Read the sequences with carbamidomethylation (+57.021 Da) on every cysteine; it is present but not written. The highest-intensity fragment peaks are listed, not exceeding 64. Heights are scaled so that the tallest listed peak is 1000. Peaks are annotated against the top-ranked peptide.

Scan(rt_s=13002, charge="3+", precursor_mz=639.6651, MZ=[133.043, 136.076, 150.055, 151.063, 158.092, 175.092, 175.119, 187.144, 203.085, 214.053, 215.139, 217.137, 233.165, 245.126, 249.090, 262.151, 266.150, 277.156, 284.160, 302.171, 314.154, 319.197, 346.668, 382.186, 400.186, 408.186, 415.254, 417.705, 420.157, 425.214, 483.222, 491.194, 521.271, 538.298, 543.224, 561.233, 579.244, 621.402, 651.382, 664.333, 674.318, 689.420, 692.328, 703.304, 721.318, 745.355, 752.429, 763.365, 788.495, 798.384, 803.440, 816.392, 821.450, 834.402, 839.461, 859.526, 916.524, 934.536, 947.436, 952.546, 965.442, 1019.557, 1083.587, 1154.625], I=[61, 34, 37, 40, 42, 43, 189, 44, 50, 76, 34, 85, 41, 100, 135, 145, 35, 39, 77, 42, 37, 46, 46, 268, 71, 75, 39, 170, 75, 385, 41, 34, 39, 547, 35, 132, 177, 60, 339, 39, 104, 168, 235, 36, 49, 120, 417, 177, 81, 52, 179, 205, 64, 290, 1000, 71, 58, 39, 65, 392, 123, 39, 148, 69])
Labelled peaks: 136.076: immonium Y, 158.092: y1-NH3, 175.092: AM-CO internal, 175.119: y1, 187.144: TI-CO internal, 203.085: AM internal, 215.139: TI internal, 245.126: y2-NH3, 249.090: b2, 262.151: y2, 277.156: LY internal, 284.160: LST-H2O internal, 302.171: LST internal, 408.186: y3-NH3, 415.254: LSTI internal, 425.214: y3, 521.271: y4-NH3, 538.298: y4, 561.233: b6-H2O, 579.244: b6, 651.382: y5, 664.333: a7, 674.318: b7-H2O, 692.328: b7, 745.355: b8-H2O, 752.429: y6, 763.365: b8, 816.392: b9-H2O, 821.450: y7-H2O, 834.402: b9, 839.461: y7, 934.536: y8-H2O, 947.436: b10-H2O, 952.546: y8, 965.442: b10, 1083.587: y9, 1154.625: y10
Leading candidate: TM(ox)TTGAIAAMLSTILYSR
Match probability: 99%
Modifications: oxidation on M2
Mass error: -0.7 ppm
Explained intensity: 76%
Neutral mass: 1915.973 Da

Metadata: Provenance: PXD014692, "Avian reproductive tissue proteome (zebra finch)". In terms of species, the sample is from Taeniopygia guttata. Protease for the digest: trypsin. MS/MS on Q Exactive, fragmentation by HCD.